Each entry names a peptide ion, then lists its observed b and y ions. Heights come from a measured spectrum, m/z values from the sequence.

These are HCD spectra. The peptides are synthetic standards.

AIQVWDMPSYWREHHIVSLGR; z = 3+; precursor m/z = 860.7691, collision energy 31
175.119	9	y(1)
185.128	29	b(2)
313.187	100	b(3)
391.238	4	y(7)²⁺
412.255	17	b(4)
432.257	4	y(4)
531.325	8	y(5)
598.335	5	b(5)
644.409	7	y(6)
781.468	5	y(7)
820.426	5	y(13)²⁺
868.953	53	y(14)²⁺
918.527	6	y(8)
934.473	62	y(15)²⁺
991.986	31	y(16)²⁺
1085.026	53	y(17)²⁺
1198.589	7	y(19)²⁺

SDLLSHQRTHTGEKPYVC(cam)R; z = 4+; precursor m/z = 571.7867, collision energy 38
175.119	17	y(1)
203.066	21	b(2)
316.150	17	b(3)
335.150	6	y(2)
347.671	20	y(5)²⁺
411.718	3	y(6)²⁺
416.205	3	y(10)³⁺
434.218	25	y(3)
544.607	4	y(13)³⁺
555.274	8	y(9)²⁺
590.294	15	y(14)³⁺
597.281	38	y(4)
619.304	22	y(15)³⁺
638.823	4	b(11)²⁺
656.999	12	y(16)³⁺
694.334	100	y(5)
752.378	7	y(12)²⁺
795.903	3	b(14)²⁺
816.407	14	y(13)²⁺
822.429	7	y(6)
884.937	5	y(14)²⁺
928.453	16	y(15)²⁺
951.472	3	y(7)
1008.493	8	y(8)
1109.541	5	y(9)

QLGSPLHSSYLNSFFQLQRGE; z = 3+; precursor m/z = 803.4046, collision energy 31
148.060	7	y(1)
205.082	3	y(2)
242.150	15	b(2)
299.171	4	b(3)
361.183	24	y(3)
365.696	2	y(6)²⁺
386.203	4	b(4)
439.230	5	y(7)²⁺
489.242	46	y(4)
512.764	15	y(8)²⁺
592.309	3	b(11)²⁺
602.326	72	y(5)
649.330	3	b(12)²⁺
669.844	2	y(11)²⁺
692.846	4	b(13)²⁺
730.384	73	y(6)
733.399	3	b(7)
820.431	3	b(8)
877.453	100	y(7)
906.937	5	y(15)²⁺
907.463	11	b(9)
1012.005	4	y(17)²⁺
1024.515	32	b(18)²⁺
1024.521	32	y(8)
1055.521	4	y(18)²⁺
1070.526	7	b(10)
1084.032	9	y(19)²⁺
1111.553	30	y(9)
1140.574	2	y(20)²⁺
1183.611	6	b(11)
1225.596	33	y(10)
1297.654	2	b(12)
1338.680	10	y(11)
1384.686	2	b(13)
1501.743	3	y(12)
1588.775	5	y(13)
1675.807	7	y(14)

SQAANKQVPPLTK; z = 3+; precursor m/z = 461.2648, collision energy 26
147.113	3	y(1)
216.098	36	b(2)
248.160	5	y(2)
278.179	28	y(5)²⁺
287.135	6	b(3)
300.659	1	b(6)²⁺
358.172	1	b(4)
361.245	1	y(3)
364.688	9	b(7)²⁺
414.222	4	b(8)²⁺
455.790	4	y(8)²⁺
458.297	14	y(4)
472.215	2	b(5)
512.811	5	y(9)²⁺
548.330	14	y(10)²⁺
555.350	100	y(5)
583.848	99	y(11)²⁺
600.310	8	b(6)
647.878	2	y(12)²⁺
654.419	12	y(6)
728.369	26	b(7)
782.477	6	y(7)
827.437	8	b(8)
910.572	1	y(8)

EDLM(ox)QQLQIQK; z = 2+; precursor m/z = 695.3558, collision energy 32
147.113	79	y(1)
245.077	72	b(2)
275.171	92	y(2)
358.161	44	b(3)
388.255	100	y(3)
505.196	18	b(4)
516.314	77	y(4)
516.779	27	y(8)²⁺
573.321	9	y(9)²⁺
629.398	100	y(5)
633.255	10	b(5)
757.457	73	y(6)
761.313	17	b(6)
874.398	14	b(7)
885.515	96	y(7)
1002.456	9	b(8)
1032.551	44	y(8)
1145.635	8	y(9)